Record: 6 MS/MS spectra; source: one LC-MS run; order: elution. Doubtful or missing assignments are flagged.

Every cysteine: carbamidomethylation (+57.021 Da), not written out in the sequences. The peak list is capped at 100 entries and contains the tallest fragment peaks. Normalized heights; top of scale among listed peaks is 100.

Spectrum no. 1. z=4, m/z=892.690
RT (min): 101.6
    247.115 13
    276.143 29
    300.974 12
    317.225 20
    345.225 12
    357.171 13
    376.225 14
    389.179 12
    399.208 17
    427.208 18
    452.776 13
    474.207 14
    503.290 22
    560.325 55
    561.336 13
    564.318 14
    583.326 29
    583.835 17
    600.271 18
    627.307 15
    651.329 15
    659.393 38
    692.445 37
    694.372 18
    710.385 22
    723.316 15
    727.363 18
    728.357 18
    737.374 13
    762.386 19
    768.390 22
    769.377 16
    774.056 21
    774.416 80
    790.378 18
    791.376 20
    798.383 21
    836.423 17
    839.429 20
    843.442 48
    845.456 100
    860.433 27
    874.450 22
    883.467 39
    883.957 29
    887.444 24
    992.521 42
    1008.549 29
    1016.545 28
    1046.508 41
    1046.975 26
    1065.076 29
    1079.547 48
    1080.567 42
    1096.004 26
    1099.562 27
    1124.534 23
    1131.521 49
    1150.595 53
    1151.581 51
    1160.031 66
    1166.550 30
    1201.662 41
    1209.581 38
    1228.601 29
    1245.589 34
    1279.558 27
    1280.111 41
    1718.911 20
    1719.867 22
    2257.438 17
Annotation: 317.225 [y3], 503.290 [y4], 560.325 [y5], 659.393 [y6], 774.416 [y7], 845.456 [y8], 992.521 [y9], 1079.547 [y10], 1124.534 [b20²⁺], 1150.595 [y11], 1160.031 [b21²⁺], 1209.581 [b22²⁺], 1280.111 [b24-NH3²⁺]
Candidates, best first:
  VQFQINSHATEWSPSHPGEDAVASFADVGWVAK: 90%
Chemical formula: C161H231N43O50
Bonds covered: 11 of 32

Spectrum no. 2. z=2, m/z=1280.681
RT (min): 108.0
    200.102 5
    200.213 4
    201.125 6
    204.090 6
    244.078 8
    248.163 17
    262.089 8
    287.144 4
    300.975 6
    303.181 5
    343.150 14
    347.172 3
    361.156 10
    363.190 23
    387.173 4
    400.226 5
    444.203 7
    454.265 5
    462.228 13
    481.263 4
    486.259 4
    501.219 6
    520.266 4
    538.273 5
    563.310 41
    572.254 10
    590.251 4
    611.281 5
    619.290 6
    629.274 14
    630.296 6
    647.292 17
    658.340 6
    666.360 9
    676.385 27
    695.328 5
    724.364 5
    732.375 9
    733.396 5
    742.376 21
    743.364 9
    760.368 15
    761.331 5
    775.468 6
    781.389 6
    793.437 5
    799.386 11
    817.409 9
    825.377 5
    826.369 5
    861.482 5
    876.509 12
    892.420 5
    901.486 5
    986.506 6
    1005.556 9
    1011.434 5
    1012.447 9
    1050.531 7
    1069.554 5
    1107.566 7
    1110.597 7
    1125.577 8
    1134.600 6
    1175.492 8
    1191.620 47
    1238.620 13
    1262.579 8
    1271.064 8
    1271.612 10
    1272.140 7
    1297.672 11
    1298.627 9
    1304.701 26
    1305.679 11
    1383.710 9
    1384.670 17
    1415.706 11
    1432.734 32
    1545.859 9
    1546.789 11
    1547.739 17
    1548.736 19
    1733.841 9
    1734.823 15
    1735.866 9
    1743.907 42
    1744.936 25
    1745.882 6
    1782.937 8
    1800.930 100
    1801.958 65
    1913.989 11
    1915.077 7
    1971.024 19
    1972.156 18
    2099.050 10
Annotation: 201.125 [internal TV], 244.078 [b2-H2O], 248.163 [y2], 262.089 [b2], 343.150 [b3-H2O], 361.156 [b3], 363.190 [y3], 444.203 [b4-H2O], 501.219 [b5-H2O], 563.310 [y5], 572.254 [b6-H2O], 590.251 [b6], 619.290 [a7], 629.274 [b7-H2O], 647.292 [b7], 676.385 [y6], 732.375 [a8], 760.368 [b8], 775.468 [y7], 799.386 [b9-H2O], 876.509 [y8], 1005.556 [y9], 1134.600 [y10], 1191.620 [y11], 1238.620 [b13-H2O], 1272.140 [prec-NH3²⁺], 1304.701 [y12], 1415.706 [y13-NH3], 1432.734 [y13], 1545.859 [y14], 1743.907 [y16], 1782.937 [y17-H2O], 1800.930 [y17], 2099.050 [b21]
Candidates, best first:
  CTVTGAGIGPTIQIGEETVITVDTK: 99%
Chemical formula: C109H186N28O40S
Bonds covered: 19 of 24

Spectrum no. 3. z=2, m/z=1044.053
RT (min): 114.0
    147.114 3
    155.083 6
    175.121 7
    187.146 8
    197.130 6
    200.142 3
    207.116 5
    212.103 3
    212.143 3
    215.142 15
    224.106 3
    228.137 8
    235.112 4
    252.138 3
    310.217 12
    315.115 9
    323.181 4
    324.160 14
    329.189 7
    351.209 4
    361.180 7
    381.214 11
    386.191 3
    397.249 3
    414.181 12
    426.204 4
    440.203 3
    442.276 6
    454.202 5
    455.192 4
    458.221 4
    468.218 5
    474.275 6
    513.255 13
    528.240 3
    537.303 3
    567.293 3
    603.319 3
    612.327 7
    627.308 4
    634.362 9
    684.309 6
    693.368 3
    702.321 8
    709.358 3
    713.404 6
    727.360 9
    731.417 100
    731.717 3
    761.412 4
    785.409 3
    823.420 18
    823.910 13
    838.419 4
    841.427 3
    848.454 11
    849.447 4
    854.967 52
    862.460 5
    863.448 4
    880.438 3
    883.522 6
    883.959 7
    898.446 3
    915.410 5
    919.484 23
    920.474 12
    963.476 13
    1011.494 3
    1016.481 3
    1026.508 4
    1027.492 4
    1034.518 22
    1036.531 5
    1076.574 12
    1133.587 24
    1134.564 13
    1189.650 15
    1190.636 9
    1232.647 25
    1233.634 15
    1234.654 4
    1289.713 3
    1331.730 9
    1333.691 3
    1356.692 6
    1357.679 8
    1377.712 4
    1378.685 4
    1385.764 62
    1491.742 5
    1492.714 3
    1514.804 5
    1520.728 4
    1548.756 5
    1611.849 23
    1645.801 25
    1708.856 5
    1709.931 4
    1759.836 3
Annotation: 147.114 [y1], 187.146 [a2], 197.130 [b2-H2O], 215.142 [b2], 252.138 [internal PPG], 310.217 [b3-H2O], 315.115 [internal PGC], 351.209 [internal PPGV], 381.214 [y3], 442.276 [b4], 513.255 [internal PGCVV], 537.303 [y5], 567.293 [y11²⁺], 612.327 [internal PGCVVV], 634.362 [y6], 713.404 [y7-H2O], 731.417 [y7], 823.420 [y16²⁺], 838.419 [b8-NH3], 862.460 [y8], 880.438 [y17²⁺], 919.484 [y9], 1016.481 [y10-H2O], 1034.518 [y10], 1036.531 [b10-NH3], 1133.587 [y11], 1232.647 [y12], 1331.730 [y13], 1356.692 [b13], 1491.742 [y14], 1548.756 [y15], 1645.801 [y16], 1759.836 [y17]
Candidates, best first:
  ITINPGCVVVDGMPPGVSFK: 99%
Chemical formula: C93H151N23O27S2
Bonds covered: 16 of 19

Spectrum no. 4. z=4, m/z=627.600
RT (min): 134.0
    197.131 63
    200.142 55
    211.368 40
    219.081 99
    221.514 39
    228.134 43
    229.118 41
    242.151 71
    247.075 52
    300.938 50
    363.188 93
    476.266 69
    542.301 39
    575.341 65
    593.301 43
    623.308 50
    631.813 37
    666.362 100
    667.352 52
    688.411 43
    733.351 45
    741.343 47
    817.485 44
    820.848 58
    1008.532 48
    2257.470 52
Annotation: 242.151 [b3], 363.188 [y3], 476.266 [y4], 575.341 [y5], 688.411 [y6]
Candidates, best first:
  AGLFLEGQIHPELEGVEIVISEK: 60%

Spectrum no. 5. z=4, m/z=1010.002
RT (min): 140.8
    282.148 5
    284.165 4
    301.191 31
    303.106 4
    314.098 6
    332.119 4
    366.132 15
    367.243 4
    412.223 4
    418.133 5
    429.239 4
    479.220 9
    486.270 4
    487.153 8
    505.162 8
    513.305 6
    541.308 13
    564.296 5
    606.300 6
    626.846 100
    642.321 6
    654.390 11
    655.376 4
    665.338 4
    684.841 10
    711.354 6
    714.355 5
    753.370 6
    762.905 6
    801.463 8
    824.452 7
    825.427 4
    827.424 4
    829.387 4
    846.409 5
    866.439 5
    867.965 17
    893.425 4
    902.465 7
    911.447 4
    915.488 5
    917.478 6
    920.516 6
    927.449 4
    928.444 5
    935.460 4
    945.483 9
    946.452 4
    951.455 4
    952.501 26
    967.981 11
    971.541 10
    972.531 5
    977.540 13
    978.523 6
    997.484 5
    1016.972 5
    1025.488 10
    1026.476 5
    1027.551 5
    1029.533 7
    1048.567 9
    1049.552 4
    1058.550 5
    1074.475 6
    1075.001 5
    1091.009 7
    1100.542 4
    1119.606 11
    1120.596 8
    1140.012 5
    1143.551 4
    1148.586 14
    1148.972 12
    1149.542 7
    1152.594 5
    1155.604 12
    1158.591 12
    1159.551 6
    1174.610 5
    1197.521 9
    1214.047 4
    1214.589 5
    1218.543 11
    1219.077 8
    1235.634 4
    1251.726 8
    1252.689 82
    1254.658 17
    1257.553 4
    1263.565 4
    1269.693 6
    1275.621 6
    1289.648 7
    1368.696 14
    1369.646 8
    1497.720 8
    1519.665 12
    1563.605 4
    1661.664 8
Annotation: 282.148 [internal PPS], 284.165 [b3], 301.191 [y3], 412.223 [y4-NH3], 429.239 [y4], 486.270 [y9²⁺], 513.305 [a6], 541.308 [b6], 626.846 [y12²⁺], 654.390 [b7], 801.463 [b8], 915.488 [b9], 971.541 [y9], 1029.533 [b10], 1058.550 [y10], 1155.604 [y11], 1158.591 [b11], 1235.634 [y12-NH3], 1252.689 [y12], 1289.648 [b12], 1519.665 [b14]
Candidates, best first:
  SPVSGILFNNEMDDFSSPSITNEFGVPPSPANFIQPGK: 90%
Chemical formula: C181H270N44O59S
Bonds covered: 15 of 37

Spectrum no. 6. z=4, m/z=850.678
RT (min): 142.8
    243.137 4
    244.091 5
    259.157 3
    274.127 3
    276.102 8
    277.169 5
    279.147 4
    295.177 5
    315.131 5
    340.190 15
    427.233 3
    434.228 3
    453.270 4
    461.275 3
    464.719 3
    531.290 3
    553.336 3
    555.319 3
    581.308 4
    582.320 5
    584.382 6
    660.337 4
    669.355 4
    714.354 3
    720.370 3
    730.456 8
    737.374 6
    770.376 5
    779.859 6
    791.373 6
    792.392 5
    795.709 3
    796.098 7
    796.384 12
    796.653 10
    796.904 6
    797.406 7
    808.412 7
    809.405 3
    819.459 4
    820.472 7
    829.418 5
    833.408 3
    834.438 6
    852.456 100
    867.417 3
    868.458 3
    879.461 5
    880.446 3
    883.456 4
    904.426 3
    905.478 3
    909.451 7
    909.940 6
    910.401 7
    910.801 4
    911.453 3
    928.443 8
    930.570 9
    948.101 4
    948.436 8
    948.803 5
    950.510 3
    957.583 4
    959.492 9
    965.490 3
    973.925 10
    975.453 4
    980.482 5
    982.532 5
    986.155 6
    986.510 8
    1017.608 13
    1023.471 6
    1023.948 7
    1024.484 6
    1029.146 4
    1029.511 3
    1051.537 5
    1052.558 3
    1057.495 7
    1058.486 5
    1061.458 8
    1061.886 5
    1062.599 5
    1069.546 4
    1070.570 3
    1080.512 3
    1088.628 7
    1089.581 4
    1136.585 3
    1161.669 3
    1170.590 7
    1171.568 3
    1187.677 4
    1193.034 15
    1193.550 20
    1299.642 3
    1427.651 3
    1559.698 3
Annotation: 464.719 [y7²⁺], 531.290 [y4], 660.337 [y5], 669.355 [b12-NH3²⁺], 779.859 [y12²⁺], 791.373 [y6], 795.709 [y19³⁺], 867.417 [y21³⁺], 928.443 [y7], 948.101 [y23³⁺], 948.436 [y23³⁺ iso1], 973.925 [y15²⁺], 1023.471 [y16²⁺], 1193.034 [y19²⁺], 1427.651 [y11]
Candidates, best first:
  FAPELLESKPEIVECVMEQLEHMEENLR: 90%
Chemical formula: C147H235N37O49S3
Bonds covered: 11 of 27

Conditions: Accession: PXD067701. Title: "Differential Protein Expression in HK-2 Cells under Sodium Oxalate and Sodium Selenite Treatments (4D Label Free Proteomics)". Sample origin: Homo sapiens. Urea lysis, FASP trypsin digestion; nanoLC (EASY nLC 1200, 30 cm C18, 150 min gradient) on Q Exactive HF-X, data-dependent acquisition, HCD top 60. The sample: strain: HK-2; material: cells; treatment: sodium oxalate. Proteins were proteolysed with trypsin. The fragments were produced by HCD.